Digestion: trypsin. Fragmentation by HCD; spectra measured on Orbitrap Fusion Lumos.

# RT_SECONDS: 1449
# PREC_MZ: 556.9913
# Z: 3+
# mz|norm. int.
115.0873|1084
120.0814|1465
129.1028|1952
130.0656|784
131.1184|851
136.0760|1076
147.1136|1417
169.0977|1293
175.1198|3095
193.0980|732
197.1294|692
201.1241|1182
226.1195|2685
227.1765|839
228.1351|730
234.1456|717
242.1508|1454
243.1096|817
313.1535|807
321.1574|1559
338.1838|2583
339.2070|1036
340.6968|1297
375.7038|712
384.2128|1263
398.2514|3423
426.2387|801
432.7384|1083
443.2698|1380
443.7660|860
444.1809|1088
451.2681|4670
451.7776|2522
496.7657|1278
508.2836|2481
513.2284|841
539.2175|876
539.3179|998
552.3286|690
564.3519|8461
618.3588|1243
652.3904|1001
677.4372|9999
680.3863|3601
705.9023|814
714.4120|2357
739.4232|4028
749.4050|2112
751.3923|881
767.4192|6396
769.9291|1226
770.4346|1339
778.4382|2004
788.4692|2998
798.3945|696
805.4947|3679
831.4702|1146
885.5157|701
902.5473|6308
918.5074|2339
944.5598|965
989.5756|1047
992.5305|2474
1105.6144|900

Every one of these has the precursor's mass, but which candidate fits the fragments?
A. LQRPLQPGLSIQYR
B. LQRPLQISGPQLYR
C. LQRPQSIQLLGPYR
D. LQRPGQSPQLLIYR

D, sequence LQRPGQSPQLLIYR. Ion types: b and y; matched: 6 for A, 7 for B, 6 for C and 22 for D.

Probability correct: 99%
Ions assigned: 136.0760 [Y immonium]; 175.1198 [y1]; 226.1195 [int PQ]; 227.1765 [int LL]; 242.1508 [b2]; 313.1535 [int QSP]; 321.1574 [y2-NH3]; 338.1838 [y2]; 340.6968 [b6++]; 375.7038 [b7-NH3++]; 384.2128 [b7++]; 398.2514 [b3]; 426.2387 [int SPQL]; 432.7384 [b8++]; 451.2681 [y3]; 451.7776 [y7++]; 496.7657 [b9++]; 552.3286 [b5]; 564.3519 [y4]; 652.3904 [a6]; 677.4372 [y5]; 680.3863 [b6]; 705.9023 [y12-NH3++]; 714.4120 [y12++]; 739.4232 [a7]; 749.4050 [b7-H2O]; 767.4192 [b7]; 769.9291 [y13-NH3++]; 770.4346 [y13-NH3++ M+1]; 778.4382 [y13++]; 788.4692 [y6-NH3]; 805.4947 [y6]; 885.5157 [y7-NH3]; 902.5473 [y7]; 989.5756 [y8]; 992.5305 [b9]; 1105.6144 [b10]